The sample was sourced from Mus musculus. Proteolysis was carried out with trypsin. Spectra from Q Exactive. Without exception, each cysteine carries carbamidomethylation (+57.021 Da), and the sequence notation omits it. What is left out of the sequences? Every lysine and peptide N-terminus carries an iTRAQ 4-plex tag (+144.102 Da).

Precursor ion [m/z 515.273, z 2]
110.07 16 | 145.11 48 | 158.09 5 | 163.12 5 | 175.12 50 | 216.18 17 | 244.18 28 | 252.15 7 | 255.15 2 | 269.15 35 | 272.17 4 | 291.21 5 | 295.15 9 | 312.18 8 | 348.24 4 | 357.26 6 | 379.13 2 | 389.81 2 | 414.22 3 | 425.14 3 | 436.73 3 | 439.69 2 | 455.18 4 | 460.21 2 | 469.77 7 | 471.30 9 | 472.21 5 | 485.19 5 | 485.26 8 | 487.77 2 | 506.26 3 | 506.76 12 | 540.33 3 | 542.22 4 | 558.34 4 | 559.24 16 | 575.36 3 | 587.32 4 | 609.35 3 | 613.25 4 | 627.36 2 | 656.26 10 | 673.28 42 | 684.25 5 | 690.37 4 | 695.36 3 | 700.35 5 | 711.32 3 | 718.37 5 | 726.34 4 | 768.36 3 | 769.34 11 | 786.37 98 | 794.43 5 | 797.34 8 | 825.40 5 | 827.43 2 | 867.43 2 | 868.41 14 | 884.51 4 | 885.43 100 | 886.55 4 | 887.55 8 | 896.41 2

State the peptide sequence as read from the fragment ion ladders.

The precursor at m/z 515.273 with charge 2+ has a neutral mass of 1028.531 Da.

y ions: C-terminus first, starting mass water plus a proton (19.018):
y1 175.12: +156.10 = R
y2 312.18: +137.06 = H
y3 472.21: +160.03 = C(+57.02)
y4 559.24: +87.03 = S
y5 673.28: +114.04 = N
y6 786.37: +113.09 = L/I
Subtract the last y ion from the whole peptide (MH+): 243.17 = V with the terminal +144.10

The b series is read from the N-terminus and starts from a proton (1.007):
b1 244.18: +243.17 = V with the terminal +144.10
b2 357.26: +113.08 = L/I
b3 471.30: +114.04 = N
b4 558.34: +87.04 = S
b5 718.37: +160.03 = C(+57.02)
Last b ion to whole peptide (MH+, less water): 293.16 = maybe H + R; order not shown

This spectrum was matched to VINSCHR, which has a computed mass of 1028.531 Da. These steps cannot tell L from I.

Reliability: firm
Annotated peaks: 110.07 (imm(H)), 145.11 (whole tag), 158.09 (y1-NH3), 175.12 (y1), 216.18 (a1), 244.18 (b1), 295.15 (y2-NH3), 312.18 (y2), 357.26 (b2), 455.18 (y3-NH3), 471.30 (b3), 472.21 (y3), 506.26 (precursor-H2O(2+)), 506.76 (precursor-NH3(2+)), 540.33 (b4-H2O), 542.22 (y4-NH3), 558.34 (b4), 559.24 (y4), 656.26 (y5-NH3), 673.28 (y5), 690.37 (a5), 700.35 (b5-H2O), 718.37 (b5), 768.36 (y6-H2O), 769.34 (y6-NH3), 786.37 (y6)